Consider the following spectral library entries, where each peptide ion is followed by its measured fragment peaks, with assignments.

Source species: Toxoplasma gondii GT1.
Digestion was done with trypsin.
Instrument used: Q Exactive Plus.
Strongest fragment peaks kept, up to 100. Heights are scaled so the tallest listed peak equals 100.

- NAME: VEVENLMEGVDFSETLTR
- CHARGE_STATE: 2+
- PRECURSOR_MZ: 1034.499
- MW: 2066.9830
#mass/charge	RelativeIntensity	Ion
175.118	8	y1
183.113	6
199.402	7
201.123	10	a2
210.809	6
229.117	51	b2
284.173	7
328.187	16	b3
343.161	13	int VEN
357.176	9	int ENL
376.023	7
382.114	6
438.585	7
554.246	12	b5-NH3
567.278	6
684.364	12	b6
706.360	11	y6
737.871	6
853.441	38	y7
968.466	44	y8
969.456	9
1124.548	69	y10
1235.597	14	y11-H2O
1253.602	72	y11
1384.635	100	y12
1497.712	10	y13
1611.784	24	y14
1685.533	9
1740.806	16	y15
$$$$
Certainty: 99%

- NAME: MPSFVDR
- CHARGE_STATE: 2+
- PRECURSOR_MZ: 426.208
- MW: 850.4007
#mass/charge	RelativeIntensity	Ion
60.045	3	immonium S
60.056	3
61.011	6
67.419	5
70.066	88	immonium P
72.081	19	immonium V
74.061	5
84.045	5
84.081	11
85.102	1
86.097	53
87.055	2
88.040	2	immonium D
102.055	7
104.053	100	immonium M
110.072	3
112.087	1	immonium R-NH3
116.071	1
120.081	35	immonium F
129.066	1
129.102	16
136.075	5
143.118	1
147.113	3
157.097	11	int PS-CO
157.133	11
158.092	4	y1-NH3
173.129	3
175.119	39	y1
181.097	9
183.148	10
185.092	12	int PS
185.128	10
185.164	3
186.091	4
187.144	1
201.105	7	a2
201.122	1
207.113	4	int SF-CO
211.143	2
217.081	1
229.100	5	b2
235.108	3	int SF
235.144	2
249.123	12
273.119	4	y2-NH3
277.117	3
288.202	5
290.145	4	y2
314.148	3	int PSF-H2O
316.132	3	b3
332.159	2	int PSF
333.854	2
360.686	52	y6^2
372.186	1	y3-NH3
386.208	1
389.213	11	y3
395.707	1
402.206	5
403.231	6
452.249	1
476.739	1
500.278	3
531.322	3
536.281	24	y4
536.356	1
546.267	1
566.290	6
567.293	9
588.845	1
605.302	3	y5-H2O
623.313	58	y5
633.296	4
661.310	5
665.360	1
666.364	9
702.352	3	y6-H2O
703.338	1	y6-NH3
720.365	42	y6
736.397	1
737.400	3
789.402	3
$$$$
Certainty: 99%

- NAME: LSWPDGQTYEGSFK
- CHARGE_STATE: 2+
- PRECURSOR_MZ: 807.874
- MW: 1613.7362
#mass/charge	RelativeIntensity	Ion
120.080	10	immonium F
129.101	9	y1-H2O
130.065	3
130.086	3	y1-NH3
132.081	3
136.075	9	immonium Y
147.112	4	y1
159.091	100	immonium W
170.060	4
173.128	3	a2
183.111	2	b2-H2O
183.150	2
185.092	2	int PD-CO
186.123	2
187.086	3
201.086	2
201.123	7	b2
204.134	3
211.144	2
213.087	4	int PD
230.318	2
230.339	2
246.124	2	int SW-CO
258.230	2
270.108	2	int PDG
274.118	3	int SW
286.141	2
294.182	2	y2
315.168	2
353.149	2
364.123	2
369.192	8	b3-H2O
398.167	2	int PDGQ
438.236	7	y4
481.206	3
567.280	4	y5
605.772	4	y11-H2O^2
614.777	24	y11^2
614.860	2
642.312	2
707.824	3	y12^2
708.310	3
730.339	3	y6
752.351	2
786.358	2
831.386	8	y7
832.403	3
852.454	2
1016.462	12	y9
1017.479	3
1131.495	11	y10
1133.531	2
1228.547	40	y11
$$$$
Certainty: 99%

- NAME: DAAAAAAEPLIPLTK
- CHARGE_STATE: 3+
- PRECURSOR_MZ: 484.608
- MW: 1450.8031
#mass/charge	RelativeIntensity	Ion
101.071	10
102.055	62	immonium E
110.072	26
115.087	20
120.081	65
129.066	9
129.102	71	y1-H2O
130.050	5
130.065	30
130.087	15	y1-NH3
132.080	11
136.075	38
141.066	39
141.102	9
143.081	19
143.118	10
147.112	38	y1
155.118	6
157.133	57
158.092	8
159.076	41	a2
159.092	90
169.097	19
170.060	8
171.112	9
173.091	5
175.119	57
183.112	8
183.148	54
185.128	9
187.071	21	b2
187.086	9
197.128	47
199.107	6
200.139	29
201.086	7
201.123	49
211.143	63
213.087	9
214.118	30	int AAA
214.153	5
215.139	23
225.123	5
227.102	27
228.134	8
230.150	7	y2-H2O
234.145	17
240.135	6
248.160	21	y2
257.159	10
258.108	23	b3
274.187	19
285.155	17	int AAAA
288.204	5
296.230	5
307.176	17
311.135	5	b4-H2O
312.191	10	int PLT
324.227	6	int PLI
329.144	26	b4
340.186	7	int EPL
355.160	6
356.192	6
369.178	7	int AAEP
372.183	6
382.168	6	b5-H2O
385.186	5
386.202	11
387.267	6
391.262	26	y7^2
393.249	5
398.162	6
400.183	32	b5
408.084	6
422.262	5
428.240	18
444.291	93
458.296	100	y4
465.713	6
471.219	21	b6
476.247	5
516.287	26
524.185	6
557.366	7
571.377	28	y5
582.328	7
604.403	5
608.312	5
610.317	17
629.377	8
630.369	19
636.318	6
684.456	6
739.360	23
758.418	7
781.512	36	y7
782.385	10
905.928	5
1027.532	10
1437.948	5
$$$$
Certainty: 99%

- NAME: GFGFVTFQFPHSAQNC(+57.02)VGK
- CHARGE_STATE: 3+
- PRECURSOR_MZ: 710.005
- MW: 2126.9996
#mass/charge	RelativeIntensity	Ion
147.112	21	y1
159.091	71
169.263	14
171.114	12
175.119	19
177.102	92	a2
183.071	10
186.123	17	y2-H2O
201.123	27
204.134	15	y2
205.096	30	b2
227.101	16
228.098	12
249.160	16
260.138	17
262.118	61	b3
276.133	50
288.133	16
300.154	14
335.148	56
364.164	12
374.224	27
381.191	26
387.288	11
437.198	14
500.736	20	y9^2
549.261	20	y10^2
551.316	20
552.771	12
580.282	18
747.438	100
776.366	14	y7
785.431	23
810.879	19	y14^2
840.434	25
848.938	24
894.359	64
917.487	17
1022.516	52
1048.071	15
1094.639	22
1097.516	70	y10
1244.579	18	y11
1559.421	19
1786.999	17
$$$$
Certainty: 99%